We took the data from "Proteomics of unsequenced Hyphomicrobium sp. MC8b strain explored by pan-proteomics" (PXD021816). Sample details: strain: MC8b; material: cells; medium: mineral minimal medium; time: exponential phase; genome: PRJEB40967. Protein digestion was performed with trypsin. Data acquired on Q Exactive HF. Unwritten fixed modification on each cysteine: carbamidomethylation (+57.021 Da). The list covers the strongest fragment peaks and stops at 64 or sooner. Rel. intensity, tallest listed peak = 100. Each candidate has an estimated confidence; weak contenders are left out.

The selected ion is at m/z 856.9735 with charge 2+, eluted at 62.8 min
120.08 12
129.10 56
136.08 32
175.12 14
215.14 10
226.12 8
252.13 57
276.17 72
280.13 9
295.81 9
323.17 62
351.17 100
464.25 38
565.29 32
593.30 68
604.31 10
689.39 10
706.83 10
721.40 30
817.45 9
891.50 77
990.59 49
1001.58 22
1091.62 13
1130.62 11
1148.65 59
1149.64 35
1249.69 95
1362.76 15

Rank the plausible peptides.
1. (-17.03)-QPAALTGTVGIKPTYGR: very strong

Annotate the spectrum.
136.08 (imm. Y) | 175.12 (y1) | 215.14 (int. LT) | 252.13 (a3) | 280.13 (b3) | 323.17 (a4) | 351.17 (b4) | 464.25 (b5) | 565.29 (b6) | 593.30 (y5) | 604.31 (b7-H2O) | 721.40 (y6) | 817.45 (y7-NH3) | 891.50 (y8) | 990.59 (y9) | 1091.62 (y10) | 1130.62 (y11-H2O) | 1148.65 (y11) | 1249.69 (y12) | 1362.76 (y13)